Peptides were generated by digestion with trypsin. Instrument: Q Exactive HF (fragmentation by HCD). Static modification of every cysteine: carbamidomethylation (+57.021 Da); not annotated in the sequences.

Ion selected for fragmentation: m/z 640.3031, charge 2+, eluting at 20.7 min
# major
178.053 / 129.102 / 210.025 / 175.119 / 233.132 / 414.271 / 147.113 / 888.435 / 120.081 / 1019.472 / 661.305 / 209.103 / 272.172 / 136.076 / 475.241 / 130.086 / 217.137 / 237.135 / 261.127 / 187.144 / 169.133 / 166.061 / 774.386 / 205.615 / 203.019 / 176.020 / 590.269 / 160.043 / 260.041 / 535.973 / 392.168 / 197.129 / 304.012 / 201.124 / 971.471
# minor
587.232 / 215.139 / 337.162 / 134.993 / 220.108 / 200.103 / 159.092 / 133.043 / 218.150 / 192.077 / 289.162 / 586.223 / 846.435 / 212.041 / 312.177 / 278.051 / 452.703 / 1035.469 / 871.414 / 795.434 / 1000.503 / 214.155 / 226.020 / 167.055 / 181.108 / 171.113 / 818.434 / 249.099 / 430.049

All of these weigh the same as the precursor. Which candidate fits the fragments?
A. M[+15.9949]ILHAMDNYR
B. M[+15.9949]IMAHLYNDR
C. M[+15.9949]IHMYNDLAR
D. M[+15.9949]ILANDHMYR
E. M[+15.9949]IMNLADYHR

Answer: E

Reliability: almost certain, 99%
Annotation:
y1+: 175.119
a2+: 233.132
y7+: 888.435
y8+: 1019.472
y5+: 661.305
imm(Y): 136.076
y3+: 475.241
b2+: 261.127
y6+: 774.386
y4+: 590.269
b3+: 392.168
b2-CH4SO+: 197.129
y2+: 312.177
y7-NH3+: 871.414